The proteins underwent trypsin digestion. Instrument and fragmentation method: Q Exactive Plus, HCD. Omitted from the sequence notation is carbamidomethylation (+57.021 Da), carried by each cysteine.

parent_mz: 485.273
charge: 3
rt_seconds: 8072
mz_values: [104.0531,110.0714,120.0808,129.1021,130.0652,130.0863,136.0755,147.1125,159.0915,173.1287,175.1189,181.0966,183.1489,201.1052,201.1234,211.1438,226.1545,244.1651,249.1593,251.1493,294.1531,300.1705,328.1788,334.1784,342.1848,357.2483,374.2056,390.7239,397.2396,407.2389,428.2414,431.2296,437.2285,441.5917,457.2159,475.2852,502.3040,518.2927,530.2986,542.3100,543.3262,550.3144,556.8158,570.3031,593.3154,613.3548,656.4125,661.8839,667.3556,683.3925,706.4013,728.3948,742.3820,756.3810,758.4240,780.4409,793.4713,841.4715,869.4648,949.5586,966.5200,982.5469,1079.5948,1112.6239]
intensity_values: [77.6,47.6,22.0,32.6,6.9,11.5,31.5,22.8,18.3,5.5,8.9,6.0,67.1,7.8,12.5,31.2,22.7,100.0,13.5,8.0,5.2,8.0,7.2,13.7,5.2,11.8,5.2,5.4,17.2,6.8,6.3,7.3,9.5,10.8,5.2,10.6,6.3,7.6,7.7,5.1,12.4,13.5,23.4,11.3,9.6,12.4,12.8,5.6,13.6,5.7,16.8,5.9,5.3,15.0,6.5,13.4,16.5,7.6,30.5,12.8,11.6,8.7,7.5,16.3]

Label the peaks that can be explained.
147.11 (y1 +K); 244.17 (y2 +P); 357.25 (y3 +L); 543.33 (y4 +W); 656.41 (y5 +L); 793.47 (y6 +H); 397.24 (y6²⁺); 949.56 (y8 +GV); 475.29 (y8²⁺); 1112.62 (y9 +Y); 556.82 (y9²⁺); 613.35 (y10²⁺ +L); 661.88 (y11²⁺ +P); 441.59 (y11³⁺); 342.18 (b3 +MPL); 129.10 (y1-H2O); 130.09 (y1-NH3); 226.15 (y2-H2O); 201.11 (a2); 183.15 (internal PL-CO); 211.14 (internal PL); 251.15 (internal HL); 294.15 (internal GVH); 300.17 (internal LW); 334.18 (internal LYG); 374.21 (internal PLY); 407.24 (internal GVHL); 431.23 (internal PLYG); 437.23 (internal HLW); 457.22 (internal YGVH); 530.30 (internal PLYGV); 550.31 (internal HLWL); 667.36 (internal PLYGVH); 104.05 (Imm-M); 110.07 (Imm-H); 136.08 (Imm-Y); 159.09 (Imm-W)

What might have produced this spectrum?
1. MPLYGVHLWLPK (confident, 99%)